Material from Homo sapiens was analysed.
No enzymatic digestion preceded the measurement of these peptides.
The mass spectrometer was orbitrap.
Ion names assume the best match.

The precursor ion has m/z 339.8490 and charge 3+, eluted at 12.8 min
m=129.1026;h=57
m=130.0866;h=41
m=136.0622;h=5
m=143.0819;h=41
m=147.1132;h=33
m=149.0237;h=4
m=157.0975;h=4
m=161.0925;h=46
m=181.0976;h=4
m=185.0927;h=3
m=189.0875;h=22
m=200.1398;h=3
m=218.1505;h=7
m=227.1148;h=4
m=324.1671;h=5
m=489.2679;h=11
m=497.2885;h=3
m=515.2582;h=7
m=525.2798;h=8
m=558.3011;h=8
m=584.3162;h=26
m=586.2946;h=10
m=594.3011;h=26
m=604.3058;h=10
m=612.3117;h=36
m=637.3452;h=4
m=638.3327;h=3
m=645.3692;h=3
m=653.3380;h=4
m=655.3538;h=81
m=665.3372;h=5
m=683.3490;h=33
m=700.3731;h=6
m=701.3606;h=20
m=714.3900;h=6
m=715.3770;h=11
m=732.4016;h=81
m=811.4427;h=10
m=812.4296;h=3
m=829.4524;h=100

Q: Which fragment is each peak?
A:
147.1132 → y1
218.1505 → y2
489.2679 → y5
645.3692 → y6
732.4016 → y7
829.4524 → y8
189.0875 → b2
129.1026 → y1-18
130.0866 → y1-17
200.1398 → y2-18
714.3900 → y7-18
715.3770 → y7-17
811.4427 → y8-18
812.4296 → y8-17
161.0925 → a2
157.0975 → PS-28 internal
185.0927 → PS internal
525.2798 → PSRPS internal
612.3117 → PSRPSS internal

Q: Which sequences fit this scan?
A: STPSRPSSAK
Confidence in the match: very high, 99%

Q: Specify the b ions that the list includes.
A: b2.

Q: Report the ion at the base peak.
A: The m/z 829.4524 peak is y8, meaning the last 8 residues (PSRPSSAK), charge 1+.